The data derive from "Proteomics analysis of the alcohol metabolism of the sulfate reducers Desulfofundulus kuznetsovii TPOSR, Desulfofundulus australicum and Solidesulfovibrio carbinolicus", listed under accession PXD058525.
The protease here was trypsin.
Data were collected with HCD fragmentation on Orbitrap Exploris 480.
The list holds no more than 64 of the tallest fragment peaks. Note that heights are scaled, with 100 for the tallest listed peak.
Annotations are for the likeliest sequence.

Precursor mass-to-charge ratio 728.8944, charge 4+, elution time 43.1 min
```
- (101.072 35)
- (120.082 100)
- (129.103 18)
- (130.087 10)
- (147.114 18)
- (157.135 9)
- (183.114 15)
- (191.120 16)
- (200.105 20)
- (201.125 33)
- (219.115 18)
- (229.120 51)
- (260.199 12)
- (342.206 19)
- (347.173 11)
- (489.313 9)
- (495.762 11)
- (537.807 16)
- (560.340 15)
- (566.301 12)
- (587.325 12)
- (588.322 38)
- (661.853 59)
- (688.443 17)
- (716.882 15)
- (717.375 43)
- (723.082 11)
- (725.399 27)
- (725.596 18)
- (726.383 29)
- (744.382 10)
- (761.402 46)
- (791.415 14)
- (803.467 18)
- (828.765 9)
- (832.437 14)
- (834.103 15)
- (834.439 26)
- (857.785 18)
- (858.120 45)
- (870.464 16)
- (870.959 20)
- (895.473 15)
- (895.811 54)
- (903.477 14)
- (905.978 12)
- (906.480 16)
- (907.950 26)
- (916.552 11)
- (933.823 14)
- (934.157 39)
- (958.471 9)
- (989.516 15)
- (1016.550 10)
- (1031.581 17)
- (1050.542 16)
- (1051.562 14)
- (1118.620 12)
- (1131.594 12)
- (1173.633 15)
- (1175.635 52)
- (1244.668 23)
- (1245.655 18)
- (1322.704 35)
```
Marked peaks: 147.114: y1 +K, 260.199: y2 +L, 489.313: y4 +TQ, 560.340: y5 +A, 688.443: y6 +K, 803.467: y7 +D, 916.552: y8 +L, 1031.581: y9 +D, 1118.620: y10 +S, 1175.635: y11 +G, 588.322: y11^2, 1322.704: y12 +F, 661.853: y12^2, 761.402: y14^2 +AQ, 870.464: y16^2 +AF, 905.978: y17^2 +A, 791.415: y21^3, 834.103: y22^3 +Q, 857.785: y23^3 +A, 895.473: y24^3 +L, 933.823: y25^3 +D, 229.120: b2 +LD, 342.206: b3 +L, 989.516: b8, 1173.633: b10 +LA, 587.325: b10^2, 1244.668: b11 +A, 129.103: y1-H2O, 130.087: y1-NH3, 716.882: y13-H2O^2, 717.375: y13-NH3^2, 201.125: a2, 191.120: internal AF-CO, 200.105: internal AQ, 219.115: internal AF, 347.173: internal FAQ, 101.072: imm Q, 120.082: imm F, 834.439: y22^3 isotope, 858.120: y23^3 isotope, 870.959: y16^2 isotope, 906.480: y17^2 isotope, 934.157: y25^3 isotope
Proposed peptide: LDLAQYRELAAFAQFGSDLDKATQLK - 0.90
Calculated mass: 2911.5080 Da
Matched intensity: 75%
Bonds covered: 21 of 25
Precursor neutral mass: 2911.548 Da
Residues whose order the peaks leave open: Y6-E8, A13-Q14, T23-Q24